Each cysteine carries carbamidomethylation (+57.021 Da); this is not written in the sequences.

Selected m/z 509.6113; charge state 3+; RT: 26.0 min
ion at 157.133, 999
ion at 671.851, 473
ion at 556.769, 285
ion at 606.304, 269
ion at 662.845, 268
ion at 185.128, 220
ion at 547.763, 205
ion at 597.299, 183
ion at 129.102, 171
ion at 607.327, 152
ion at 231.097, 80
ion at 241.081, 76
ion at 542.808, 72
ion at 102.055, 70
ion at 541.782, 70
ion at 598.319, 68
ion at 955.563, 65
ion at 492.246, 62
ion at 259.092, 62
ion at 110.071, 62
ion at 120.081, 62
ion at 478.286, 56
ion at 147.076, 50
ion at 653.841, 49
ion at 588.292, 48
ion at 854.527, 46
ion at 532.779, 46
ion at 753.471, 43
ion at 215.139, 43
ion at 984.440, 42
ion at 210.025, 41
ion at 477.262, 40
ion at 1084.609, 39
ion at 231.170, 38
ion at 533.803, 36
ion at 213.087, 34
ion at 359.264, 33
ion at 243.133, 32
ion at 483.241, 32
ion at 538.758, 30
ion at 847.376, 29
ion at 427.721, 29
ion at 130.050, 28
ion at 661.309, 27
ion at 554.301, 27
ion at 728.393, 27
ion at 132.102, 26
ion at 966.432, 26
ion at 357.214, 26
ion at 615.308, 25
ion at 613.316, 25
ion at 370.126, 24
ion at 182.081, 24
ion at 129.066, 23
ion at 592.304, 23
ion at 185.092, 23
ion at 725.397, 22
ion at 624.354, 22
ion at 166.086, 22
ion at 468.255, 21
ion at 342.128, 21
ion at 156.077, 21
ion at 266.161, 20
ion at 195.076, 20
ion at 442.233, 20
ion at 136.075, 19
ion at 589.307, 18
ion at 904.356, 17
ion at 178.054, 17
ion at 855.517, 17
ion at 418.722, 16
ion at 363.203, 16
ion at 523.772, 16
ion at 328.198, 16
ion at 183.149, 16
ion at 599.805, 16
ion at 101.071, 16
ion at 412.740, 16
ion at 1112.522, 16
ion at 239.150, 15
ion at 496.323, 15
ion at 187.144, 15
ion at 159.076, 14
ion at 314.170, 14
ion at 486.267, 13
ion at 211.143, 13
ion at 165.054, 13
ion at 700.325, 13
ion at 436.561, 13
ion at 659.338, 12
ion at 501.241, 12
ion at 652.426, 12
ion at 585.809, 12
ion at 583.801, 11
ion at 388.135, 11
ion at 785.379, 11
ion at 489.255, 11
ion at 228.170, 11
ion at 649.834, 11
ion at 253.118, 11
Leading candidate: AIEEETTTRHKVL
Reliability: confident
Formula: C65H111N19O23
Theoretical neutral mass: 1525.8100 Da
Cleavages seen: 11 of 12
Protein: Serine/threonine-protein kinase TBK1 (TBK1, Q9UHD2)
Residues: 72-84
Protein's organism: Homo sapiens
Observed mass: 1525.812 Da
Labelled peaks: 132.102 is y1, 231.170 is y2, 359.264 is y3, 496.323 is y4, 652.426 is y5, 753.471 is y6, 955.563 is y8, 478.286 is y8^2, 1084.609 is y9, 542.808 is y9^2, 607.327 is y10^2, 671.851 is y11^2, 728.393 is y12^2, 185.128 is b2, 314.170 is b3, 533.803 is y9-18^2, 598.319 is y10-18^2, 662.845 is y11-18^2, 157.133 is a2, 213.087 is ET-18 internal, 215.139 is IE-28 internal, 228.170 is KV internal, 231.097 is ET internal, 241.081 is EE-18 internal, 243.133 is IE internal, 259.092 is EE internal, 266.161 is HK internal, 370.126 is EEE-18 internal, 388.135 is EEE internal, 102.055 is immonium E, 110.071 is immonium H

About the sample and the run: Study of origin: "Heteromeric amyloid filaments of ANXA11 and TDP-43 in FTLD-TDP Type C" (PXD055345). The specimen is from Homo sapiens. Sample conditions: material: prefrontal cortex, sarkosyl-insoluble filament extract; clinical group: FTLD-TDP type C; extract: sarkosyl-insoluble, chymotrypsin digest; fraction: 1. The peptides result from digestion with chymotrypsin. Instrument = Q Exactive Plus; fragmentation = HCD.